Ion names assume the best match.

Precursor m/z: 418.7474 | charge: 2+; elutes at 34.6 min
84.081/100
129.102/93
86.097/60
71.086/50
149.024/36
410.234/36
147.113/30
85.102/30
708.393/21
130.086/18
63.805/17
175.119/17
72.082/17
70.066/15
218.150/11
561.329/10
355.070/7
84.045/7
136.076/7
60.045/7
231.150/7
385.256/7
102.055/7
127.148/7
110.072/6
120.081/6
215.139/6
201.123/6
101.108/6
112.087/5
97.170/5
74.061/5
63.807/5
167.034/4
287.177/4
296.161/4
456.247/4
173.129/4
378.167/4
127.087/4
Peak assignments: y1+ +K at 147.113; y2+ +A at 218.150; y5+ +ETI at 561.329; y6+ +F at 708.393; y1-H2O+ at 129.102; y1-NH3+ at 130.086; y2-NH3+ at 201.123; a1+ at 101.108; parent-NH3++ at 410.234; int. FET at 378.167; immonium T at 74.061; immonium E-H2O at 84.045; immonium K-NH3 at 84.081; immonium L/I at 86.097; immonium E at 102.055; immonium F at 120.081
Interpretation: KFETIAK
Estimated confidence: 0.98
Formula: C39H65N9O11
Precursor error: -0.1 ppm
Backbone bonds with an ion: 4 of 6
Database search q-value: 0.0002
From protein: Transcription-associated protein 1 (Nipped-A, Q8I8U7)
Measured neutral mass: 835.480 Da

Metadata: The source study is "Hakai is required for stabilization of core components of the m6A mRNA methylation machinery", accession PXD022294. Species of origin: Drosophila melanogaster. Sample details: strain: S2R+; material: cells; genotype: control knockdown (lacZ dsRNA). The proteins underwent trypsin digestion. Acquisition details: instrument Q Exactive Plus, fragmentation HCD.